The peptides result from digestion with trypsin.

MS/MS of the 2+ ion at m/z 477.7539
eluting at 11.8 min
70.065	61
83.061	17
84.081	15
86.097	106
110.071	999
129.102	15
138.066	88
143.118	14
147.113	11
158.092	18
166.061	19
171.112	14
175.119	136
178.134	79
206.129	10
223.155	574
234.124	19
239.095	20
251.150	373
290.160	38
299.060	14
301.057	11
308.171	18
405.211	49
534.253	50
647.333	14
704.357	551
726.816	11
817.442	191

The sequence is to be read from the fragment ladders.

From precursor m/z 477.7539 and charge 2+, the neutral mass comes to 953.493 Da.

y series, C-terminal residue first, counted from water plus a proton (19.018):
y1 175.119: +156.101 = R
y3 405.211: +230.092 = a mass that would fit E + T, or M + V
y4 534.253: +129.042 = E
y5 647.333: +113.080 = L/I
y6 704.357: +57.024 = G
y7 817.442: +113.085 = L/I
End of the y ladder to MH+: 137.06 = H

b series, N-terminal end first, starting from the mass of a proton (1.007):
b2 251.150: +250.143 = a mass that would fit H + L/I
b3 308.171: +57.021 = G

What the steps support is HLGLE[gap 230.092]R; they leave the rest open. L = Leu or Ile.

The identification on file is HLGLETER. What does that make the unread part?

TE weighs 230.090, for the gap of 230.092.
Peptide mass: 953.493 Da (calculated).

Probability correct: 99%
Assignments: Imm-H = 110.071, a2 = 223.155, y6 = 704.357, b2 = 251.150, y7 = 817.442, y1 = 175.119, Imm-L/I = 86.097, y4 = 534.253, y3 = 405.211, b3-H2O = 290.160, b3 = 308.171, y1-NH3 = 158.092, internal LG = 171.112, internal LG-CO = 143.118, y5 = 647.333